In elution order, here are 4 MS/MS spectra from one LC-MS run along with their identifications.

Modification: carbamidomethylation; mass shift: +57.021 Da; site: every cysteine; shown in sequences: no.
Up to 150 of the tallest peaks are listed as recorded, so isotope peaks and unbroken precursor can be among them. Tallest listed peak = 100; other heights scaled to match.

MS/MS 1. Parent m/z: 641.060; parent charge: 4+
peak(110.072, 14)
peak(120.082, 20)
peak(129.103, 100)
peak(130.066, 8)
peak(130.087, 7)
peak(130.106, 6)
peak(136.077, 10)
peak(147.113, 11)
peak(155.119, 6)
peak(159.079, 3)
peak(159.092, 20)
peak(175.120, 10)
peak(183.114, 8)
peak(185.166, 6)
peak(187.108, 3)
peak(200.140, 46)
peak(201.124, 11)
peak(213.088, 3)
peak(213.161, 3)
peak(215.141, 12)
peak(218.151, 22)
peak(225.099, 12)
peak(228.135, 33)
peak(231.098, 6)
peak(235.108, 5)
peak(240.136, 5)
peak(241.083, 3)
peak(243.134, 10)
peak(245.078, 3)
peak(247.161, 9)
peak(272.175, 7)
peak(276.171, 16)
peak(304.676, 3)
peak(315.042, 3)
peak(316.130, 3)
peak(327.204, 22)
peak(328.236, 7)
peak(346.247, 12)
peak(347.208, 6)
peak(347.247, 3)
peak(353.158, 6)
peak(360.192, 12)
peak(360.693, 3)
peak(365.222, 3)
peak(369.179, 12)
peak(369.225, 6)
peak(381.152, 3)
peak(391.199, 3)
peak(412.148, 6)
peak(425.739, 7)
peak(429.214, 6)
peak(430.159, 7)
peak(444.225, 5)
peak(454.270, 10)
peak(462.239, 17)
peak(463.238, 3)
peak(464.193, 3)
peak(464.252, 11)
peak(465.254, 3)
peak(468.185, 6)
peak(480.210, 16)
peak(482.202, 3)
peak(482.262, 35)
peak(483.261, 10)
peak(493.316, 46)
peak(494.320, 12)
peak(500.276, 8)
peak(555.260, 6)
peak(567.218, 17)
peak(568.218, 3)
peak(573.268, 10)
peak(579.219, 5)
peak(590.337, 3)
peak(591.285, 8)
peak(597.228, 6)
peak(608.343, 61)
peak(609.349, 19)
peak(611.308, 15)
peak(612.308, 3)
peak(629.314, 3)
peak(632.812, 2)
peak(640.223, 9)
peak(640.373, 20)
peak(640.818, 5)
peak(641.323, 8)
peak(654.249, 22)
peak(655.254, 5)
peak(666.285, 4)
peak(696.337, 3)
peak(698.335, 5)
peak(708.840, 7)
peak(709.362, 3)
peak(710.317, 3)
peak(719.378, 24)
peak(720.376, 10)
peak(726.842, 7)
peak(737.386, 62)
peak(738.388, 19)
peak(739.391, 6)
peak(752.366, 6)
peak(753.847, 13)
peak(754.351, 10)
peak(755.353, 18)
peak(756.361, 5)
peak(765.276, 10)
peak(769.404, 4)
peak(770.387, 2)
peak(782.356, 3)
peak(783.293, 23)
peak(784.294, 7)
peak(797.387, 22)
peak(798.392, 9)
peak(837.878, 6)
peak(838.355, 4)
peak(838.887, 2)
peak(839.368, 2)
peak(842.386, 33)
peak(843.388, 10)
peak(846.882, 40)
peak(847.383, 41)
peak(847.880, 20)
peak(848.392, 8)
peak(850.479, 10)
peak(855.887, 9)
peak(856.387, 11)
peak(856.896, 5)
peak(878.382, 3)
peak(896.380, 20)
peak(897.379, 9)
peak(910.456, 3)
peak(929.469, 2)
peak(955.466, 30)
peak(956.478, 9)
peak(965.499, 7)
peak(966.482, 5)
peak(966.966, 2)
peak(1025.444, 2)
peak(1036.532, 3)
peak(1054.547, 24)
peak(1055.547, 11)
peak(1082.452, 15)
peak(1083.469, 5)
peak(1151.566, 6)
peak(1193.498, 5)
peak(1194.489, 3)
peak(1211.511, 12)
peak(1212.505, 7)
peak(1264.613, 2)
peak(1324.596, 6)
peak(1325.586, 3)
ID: EEKIEWLESHQDADIEDFKAK isolated at M+1
Confidence: 90%
Theoretical neutral mass: 2559.2129 Da; Source protein: Endoplasmic reticulum chaperone BiP (HSPA5, P11021); Position in protein: 599-619; Residues the ladder does not order: E1-I4, W6-E8, H10-Q11
Peak assignments:
| m/z | ion |
|---|---|
| 129.103 | y1-H2O |
| 737.386 | y6 |
| 608.343 | y5 |
| 493.316 | y4 |
| 200.140 | y2-H2O |
| 847.383 | b14-H2O++ 13C |
| 846.882 | b14-H2O++ |
| 482.262 | b4-H2O |
| 719.378 | y6-H2O |
| 218.151 | y2 |
| 797.387 | b6-H2O |
| 120.082 | immonium F |
| 847.880 | b14-H2O++ 13C2 |
| 159.092 | immonium W |
| 609.349 | y5 13C |
| 738.388 | y6 13C |
| 462.239 | int(DFKA) |
| 276.171 | int(FK) |
| 611.308 | b5-H2O |
| 110.072 | immonium H |
| 753.847 | b12-H2O++ |
| 369.179 | b3-H2O |
| 494.320 | y4 13C |
| 360.192 | y6-H2O++ |
| 346.247 | y3 |
| 215.141 | int(IE-CO) |
| 225.099 | int(SH) |
| 147.113 | y1 |
| 856.387 | b14++ 13C |
| 201.124 | y2-NH3 |
| 243.134 | int(IE) |
| 720.376 | y6-H2O 13C |
| 850.479 | y7 |
| 483.261 | b4-H2O 13C |
| 754.351 | b12-H2O++ 13C |
| 855.887 | b14++ |
| 247.161 | y4++ |
| 798.392 | b6-H2O 13C |
| 500.276 | b4 |
| 430.159 | int(QDAD) |
| 425.739 | y7++ |
| 328.236 | y3-H2O |
| 965.499 | y8 |
| 708.840 | y12++ |
| 130.087 | y1-NH3 |
| 468.185 | int(SHQD) |
| 752.366 | y13++ |
| 1151.566 | y10 |
| 739.391 | y6 13C2 |
| 429.214 | int(IEW) |
| 130.106 | y1-H2O 13C |
| 231.098 | a2 |
| 347.208 | int(FKA) |
| 353.158 | int(SHQ) |
| 856.896 | b14++ 13C2 |
| 640.818 | parent++++ |
| 482.202 | int(ESHQ) |
| 463.238 | int(DFKA) 13C |
| 612.308 | b5-H2O 13C |
| 245.078 | int(ED) |
| 304.676 | y5++ |
| 316.130 | int(EW) |
| 696.337 | b11-H2O++ |
| 360.693 | y6-H2O++ 13C |
| 590.337 | y5-H2O |
| 347.247 | y3 13C |
| 629.314 | b5 |
| 1036.532 | y9 |
| 381.152 | int(HQD) |
| 241.083 | b2-H2O |
| 391.199 | int(DFK) |

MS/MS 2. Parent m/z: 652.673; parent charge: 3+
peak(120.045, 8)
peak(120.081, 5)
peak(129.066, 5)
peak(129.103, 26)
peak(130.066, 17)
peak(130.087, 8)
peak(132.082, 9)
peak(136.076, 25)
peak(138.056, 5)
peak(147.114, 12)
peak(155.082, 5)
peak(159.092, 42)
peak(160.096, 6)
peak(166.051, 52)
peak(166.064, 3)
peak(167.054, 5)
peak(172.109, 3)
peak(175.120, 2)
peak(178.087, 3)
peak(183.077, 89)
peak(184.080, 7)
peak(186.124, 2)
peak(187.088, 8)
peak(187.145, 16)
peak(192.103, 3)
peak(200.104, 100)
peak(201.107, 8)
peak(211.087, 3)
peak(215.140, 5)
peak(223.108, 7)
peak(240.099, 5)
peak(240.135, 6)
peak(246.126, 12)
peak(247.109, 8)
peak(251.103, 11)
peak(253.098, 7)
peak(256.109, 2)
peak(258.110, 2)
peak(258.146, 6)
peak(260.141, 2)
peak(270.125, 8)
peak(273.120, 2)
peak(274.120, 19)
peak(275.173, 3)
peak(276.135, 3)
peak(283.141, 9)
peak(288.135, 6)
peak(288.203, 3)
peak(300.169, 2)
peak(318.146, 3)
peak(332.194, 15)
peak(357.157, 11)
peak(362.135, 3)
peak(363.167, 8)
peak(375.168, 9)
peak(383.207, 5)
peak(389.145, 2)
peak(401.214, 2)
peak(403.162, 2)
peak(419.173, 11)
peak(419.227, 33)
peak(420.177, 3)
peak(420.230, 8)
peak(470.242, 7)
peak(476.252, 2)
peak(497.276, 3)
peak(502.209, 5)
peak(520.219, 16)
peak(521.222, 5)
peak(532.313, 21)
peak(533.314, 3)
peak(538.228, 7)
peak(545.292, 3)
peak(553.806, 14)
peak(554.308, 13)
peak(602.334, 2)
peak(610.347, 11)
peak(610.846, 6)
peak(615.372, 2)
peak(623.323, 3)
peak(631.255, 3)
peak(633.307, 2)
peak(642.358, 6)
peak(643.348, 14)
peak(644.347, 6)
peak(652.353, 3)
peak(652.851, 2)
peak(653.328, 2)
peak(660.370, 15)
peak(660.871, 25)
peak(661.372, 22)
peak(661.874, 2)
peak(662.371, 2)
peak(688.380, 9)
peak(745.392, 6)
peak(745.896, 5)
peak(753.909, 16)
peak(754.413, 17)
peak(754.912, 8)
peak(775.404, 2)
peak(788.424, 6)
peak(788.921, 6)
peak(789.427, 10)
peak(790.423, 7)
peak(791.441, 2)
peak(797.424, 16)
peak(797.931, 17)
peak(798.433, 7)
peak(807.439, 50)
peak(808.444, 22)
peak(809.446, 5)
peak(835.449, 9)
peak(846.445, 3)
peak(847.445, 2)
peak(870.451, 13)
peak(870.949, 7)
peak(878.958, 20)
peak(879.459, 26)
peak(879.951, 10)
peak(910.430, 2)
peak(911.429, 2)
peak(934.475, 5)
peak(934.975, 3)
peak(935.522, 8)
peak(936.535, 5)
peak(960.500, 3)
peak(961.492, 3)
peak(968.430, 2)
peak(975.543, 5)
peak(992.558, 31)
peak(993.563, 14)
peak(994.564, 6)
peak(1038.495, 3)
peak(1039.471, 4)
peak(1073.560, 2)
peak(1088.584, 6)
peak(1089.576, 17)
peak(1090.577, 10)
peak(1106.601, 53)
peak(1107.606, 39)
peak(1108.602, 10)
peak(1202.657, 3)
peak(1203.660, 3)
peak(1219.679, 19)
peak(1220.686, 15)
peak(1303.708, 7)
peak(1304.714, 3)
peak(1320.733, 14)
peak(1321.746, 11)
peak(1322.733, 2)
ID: AQYSWTINGKFQLSGQK
Confidence: 99%
Theoretical neutral mass: 1954.9901 Da; Residues the ladder does not order: A1-Q2, G9-K10
Peak assignments:
| m/z | ion |
|---|---|
| 200.104 | b2 |
| 183.077 | b2-NH3 |
| 1106.601 | y10 |
| 807.439 | y7 |
| 159.092 | immonium W |
| 1107.606 | y10 13C |
| 419.227 | y4 |
| 992.558 | y9 |
| 879.459 | y15++ 13C |
| 129.103 | y1-H2O |
| 136.076 | immonium Y |
| 660.871 | y12++ |
| 808.444 | y7 13C |
| 661.372 | y12++ 13C |
| 532.313 | y5 |
| 878.958 | y15++ |
| 274.120 | int(SW) |
| 1219.679 | y11 |
| 754.413 | y13++ 13C |
| 797.931 | y14++ 13C |
| 1089.576 | y10-NH3 |
| 187.145 | int(TI-CO) |
| 753.909 | y13++ |
| 797.424 | y14++ |
| 332.194 | y3 |
| 1220.686 | y11 13C |
| 660.370 | y6 |
| 993.563 | y9 13C |
| 1320.733 | y12 |
| 553.806 | y10++ |
| 643.348 | y6-NH3 |
| 554.308 | y10++ 13C |
| 870.451 | y15-NH3++ |
| 147.114 | y1 |
| 246.126 | int(SW-CO) |
| 357.157 | int(SWT-H2O) |
| 1321.746 | y12 13C |
| 610.347 | y11++ |
| 251.103 | int(YS) |
| 1090.577 | y10-NH3 13C |
| 1108.602 | y10 13C2 |
| 789.427 | y7-H2O |
| 375.168 | int(SWT) |
| 270.125 | int(WT-H2O) |
| 130.087 | y1-NH3 |
| 754.912 | y13++ 13C2 |
| 363.167 | b3 |
| 420.230 | y4 13C |
| 201.107 | b2 13C |
| 184.080 | b2-NH3 13C |
| 1303.708 | y12-NH3 |
| 798.433 | y14++ 13C2 |
| 870.949 | y15-NH3++ 13C |
| 538.228 | int(YSWT) |
| 223.108 | int(YS-CO) |
| 745.392 | y13-NH3++ |
| 644.347 | y6-NH3 13C |
| 258.146 | y2-NH3 |
| 288.135 | int(WT) |
| 1088.584 | y10-H2O |
| 788.424 | y14-H2O++ |
| 610.846 | y11++ 13C |
| 160.096 | immonium W 13C |
| 994.564 | y9 13C2 |
| 788.921 | y14-H2O++ 13C |
| 642.358 | y6-H2O |
| 215.140 | int(TI) |
| 809.446 | y7 13C2 |
| 745.896 | y13-NH3++ 13C |
| 934.475 | y16-NH3++ |
| 120.081 | immonium F |
| 276.135 | int(FQ) |
| 275.173 | y2 |
| 1202.657 | y11-NH3 |
| 934.975 | y16-NH3++ 13C |
| 545.292 | y10-NH3++ |
| 1304.714 | y12-NH3 13C |
| 533.314 | y5 13C |
| 1203.660 | y11-NH3 13C |
| 172.109 | a2 |
| 300.169 | int(NGK) |
| 661.874 | y12++ 13C2 |
| 476.252 | int(FQLS) |
| 256.109 | int(SW-H2O) |
| 186.124 | int(GK) |
| 273.120 | int(SGQ) |
| 662.371 | y12++ 13C3 |
| 260.141 | int(WT-CO) |
| 401.214 | y4-H2O |

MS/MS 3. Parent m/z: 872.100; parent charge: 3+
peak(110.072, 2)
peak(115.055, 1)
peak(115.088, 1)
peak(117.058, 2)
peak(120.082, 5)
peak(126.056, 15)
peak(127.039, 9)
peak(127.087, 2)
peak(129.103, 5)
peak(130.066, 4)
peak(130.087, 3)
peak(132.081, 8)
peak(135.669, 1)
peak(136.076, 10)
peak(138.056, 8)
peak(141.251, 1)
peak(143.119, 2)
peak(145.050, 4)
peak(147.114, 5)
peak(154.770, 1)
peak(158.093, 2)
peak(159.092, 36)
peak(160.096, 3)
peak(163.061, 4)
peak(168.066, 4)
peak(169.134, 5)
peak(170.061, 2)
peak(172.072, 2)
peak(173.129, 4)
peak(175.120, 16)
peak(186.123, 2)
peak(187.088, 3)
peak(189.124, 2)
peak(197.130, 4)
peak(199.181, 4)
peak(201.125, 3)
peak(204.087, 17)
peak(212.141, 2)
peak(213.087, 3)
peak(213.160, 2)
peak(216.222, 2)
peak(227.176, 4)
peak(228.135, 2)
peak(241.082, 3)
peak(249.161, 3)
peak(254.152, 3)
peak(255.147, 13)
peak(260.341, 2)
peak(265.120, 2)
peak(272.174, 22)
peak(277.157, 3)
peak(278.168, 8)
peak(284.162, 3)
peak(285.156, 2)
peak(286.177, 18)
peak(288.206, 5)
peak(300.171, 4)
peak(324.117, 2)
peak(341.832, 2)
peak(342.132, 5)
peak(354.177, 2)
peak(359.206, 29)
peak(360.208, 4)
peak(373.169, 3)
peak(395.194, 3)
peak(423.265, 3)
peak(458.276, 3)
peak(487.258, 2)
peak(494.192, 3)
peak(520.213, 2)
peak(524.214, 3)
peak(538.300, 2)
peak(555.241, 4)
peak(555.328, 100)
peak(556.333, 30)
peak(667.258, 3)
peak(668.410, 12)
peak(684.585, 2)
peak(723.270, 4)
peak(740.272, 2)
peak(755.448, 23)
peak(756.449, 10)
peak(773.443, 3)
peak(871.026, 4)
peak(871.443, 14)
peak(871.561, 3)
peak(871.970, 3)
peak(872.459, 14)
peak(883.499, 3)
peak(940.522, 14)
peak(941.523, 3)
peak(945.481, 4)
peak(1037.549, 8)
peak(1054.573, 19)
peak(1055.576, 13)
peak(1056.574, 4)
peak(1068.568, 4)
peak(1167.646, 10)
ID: [Carbamyl]-PEVQNTTYLWWVNGQSLPVSPR
Confidence: 90%
Theoretical neutral mass: 2613.2976 Da; Source protein: Cell adhesion molecule CEACAM6 (CEACAM6, P40199); Position in protein: 169-190; Residues the ladder does not order: P1-V12
Peak assignments:
| m/z | ion |
|---|---|
| 555.328 | y5 |
| 159.092 | immonium W |
| 556.333 | y5 13C |
| 359.206 | y3 |
| 755.448 | y7 |
| 272.174 | y2 |
| 1054.573 | y10 |
| 175.120 | y1 |
| 940.522 | y9 |
| 255.147 | y2-NH3 |
| 1055.576 | y10 13C |
| 668.410 | y6 |
| 756.449 | y7 13C |
| 136.076 | immonium Y |
| 1037.549 | y10-NH3 |
| 278.168 | y5++ |
| 169.134 | int(PV-CO) |
| 197.130 | int(PV) |
| 173.129 | int(SL-CO) |
| 360.208 | y3 13C |
| 1056.574 | y10 13C2 |
| 300.171 | int(LW) |
| 284.162 | int(PVS) |
| 883.499 | y8 |
| 458.276 | y4 |
| 941.523 | y9 13C |
| 249.161 | int(YL-CO) |
| 373.169 | int(WW) |
| 160.096 | immonium W 13C |
| 201.125 | int(SL) |
| 277.157 | int(YL) |
| 538.300 | y5-NH3 |
| 265.120 | int(TY) |
| 228.135 | int(VQ) |
| 172.072 | int(NG) |
| 158.093 | y1-NH3 |

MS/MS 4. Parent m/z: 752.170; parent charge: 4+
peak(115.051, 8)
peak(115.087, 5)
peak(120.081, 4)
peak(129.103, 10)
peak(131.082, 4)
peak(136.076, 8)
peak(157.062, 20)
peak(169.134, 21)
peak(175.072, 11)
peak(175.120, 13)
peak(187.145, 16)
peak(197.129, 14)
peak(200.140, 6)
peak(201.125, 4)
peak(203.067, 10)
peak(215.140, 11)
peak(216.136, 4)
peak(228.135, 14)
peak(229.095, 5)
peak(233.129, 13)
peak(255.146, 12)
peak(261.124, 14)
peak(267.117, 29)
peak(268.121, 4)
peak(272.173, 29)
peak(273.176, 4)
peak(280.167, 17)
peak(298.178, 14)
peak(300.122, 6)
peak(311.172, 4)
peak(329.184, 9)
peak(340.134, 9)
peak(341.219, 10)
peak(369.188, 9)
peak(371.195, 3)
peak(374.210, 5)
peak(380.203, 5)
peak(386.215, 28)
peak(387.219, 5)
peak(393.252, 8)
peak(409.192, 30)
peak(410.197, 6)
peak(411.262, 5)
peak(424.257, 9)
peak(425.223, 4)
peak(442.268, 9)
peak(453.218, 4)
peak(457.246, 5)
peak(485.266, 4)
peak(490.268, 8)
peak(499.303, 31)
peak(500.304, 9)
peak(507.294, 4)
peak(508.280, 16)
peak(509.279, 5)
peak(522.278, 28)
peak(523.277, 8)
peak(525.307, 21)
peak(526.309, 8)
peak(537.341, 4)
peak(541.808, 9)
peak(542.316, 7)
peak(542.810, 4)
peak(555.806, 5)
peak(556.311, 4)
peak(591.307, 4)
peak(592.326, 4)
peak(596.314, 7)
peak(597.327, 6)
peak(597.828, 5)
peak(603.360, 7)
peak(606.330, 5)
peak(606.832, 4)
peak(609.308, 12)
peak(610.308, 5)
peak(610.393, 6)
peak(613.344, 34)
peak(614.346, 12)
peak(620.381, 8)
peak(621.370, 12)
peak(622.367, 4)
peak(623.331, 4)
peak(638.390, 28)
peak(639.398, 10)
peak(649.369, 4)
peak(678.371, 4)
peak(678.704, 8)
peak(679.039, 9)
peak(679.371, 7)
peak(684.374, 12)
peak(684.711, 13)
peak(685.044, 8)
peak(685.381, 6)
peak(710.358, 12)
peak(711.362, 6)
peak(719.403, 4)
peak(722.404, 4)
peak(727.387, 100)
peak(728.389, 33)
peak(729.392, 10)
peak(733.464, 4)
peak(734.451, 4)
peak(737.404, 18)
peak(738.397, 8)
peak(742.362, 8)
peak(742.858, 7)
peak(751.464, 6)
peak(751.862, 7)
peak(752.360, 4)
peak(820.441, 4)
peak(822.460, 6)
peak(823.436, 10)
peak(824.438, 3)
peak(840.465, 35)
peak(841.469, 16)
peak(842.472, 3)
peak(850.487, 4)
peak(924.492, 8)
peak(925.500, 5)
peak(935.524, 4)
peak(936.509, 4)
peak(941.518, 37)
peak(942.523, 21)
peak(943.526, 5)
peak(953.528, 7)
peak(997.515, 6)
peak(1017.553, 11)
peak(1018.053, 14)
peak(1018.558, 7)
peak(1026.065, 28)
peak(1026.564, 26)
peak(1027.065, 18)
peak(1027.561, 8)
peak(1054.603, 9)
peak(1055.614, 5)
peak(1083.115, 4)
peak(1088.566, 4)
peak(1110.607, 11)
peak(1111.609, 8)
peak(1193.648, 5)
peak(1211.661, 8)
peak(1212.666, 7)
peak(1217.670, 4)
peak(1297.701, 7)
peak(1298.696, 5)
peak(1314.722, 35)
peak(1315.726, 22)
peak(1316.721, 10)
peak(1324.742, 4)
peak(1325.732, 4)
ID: RSDPVTLNLLPKLPM[Oxidation]PYITINNLNPR
Confidence: 90%
Theoretical neutral mass: 3004.6532 Da; Source protein: Pregnancy-specific beta-1-glycoprotein 6 (PSG6, Q00889); Position in protein: 226-251; Residues the ladder does not order: R1-M15
Peak assignments:
| m/z | ion |
|---|---|
| 727.387 | y6 |
| 941.518 | y8 |
| 1314.722 | y11 |
| 840.465 | y7 |
| 613.344 | y5 |
| 728.389 | y6 13C |
| 499.303 | y4 |
| 272.173 | y2 |
| 638.390 | int(PVTLNL) |
| 386.215 | y3 |
| 1315.726 | y11 13C |
| 525.307 | int(PVTLN) |
| 942.523 | y8 13C |
| 280.167 | int(PVT-H2O) |
| 841.469 | y7 13C |
| 298.178 | int(PVT) |
| 175.120 | y1 |
| 710.358 | y6-NH3 |
| 255.146 | y2-NH3 |
| 614.346 | y5 13C |
| 1316.721 | y11 13C2 |
| 639.398 | int(PVTLNL) 13C |
| 341.219 | int(LNL) |
| 729.392 | y6 13C2 |
| 500.304 | y4 13C |
| 442.268 | int(TLNL) |
| 1054.603 | y9 |
| 329.184 | int(TLN) |
| 369.188 | y3-NH3 |
| 136.076 | immonium Y |
| 526.309 | int(PVTLN) 13C |
| 490.268 | b9-NH3++ |
| 924.492 | y8-NH3 |
| 1297.701 | y11-NH3 |
| 596.314 | y5-NH3 |
| 300.122 | int(SDP) |
| 711.362 | y6-NH3 13C |
| 374.210 | int(PYI) |
| 1298.696 | y11-NH3 13C |
| 387.219 | y3 13C |
| 1055.614 | y9 13C |
| 411.262 | int(PVTL) |
| 943.526 | y8 13C2 |
| 925.500 | y8-NH3 13C |
| 1217.670 | y10 |
| 311.172 | int(TLN-H2O) |
| 273.176 | y2 13C |
| 842.472 | y7 13C2 |

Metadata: Species of origin: Homo sapiens. Ion dissociation was performed by HCD.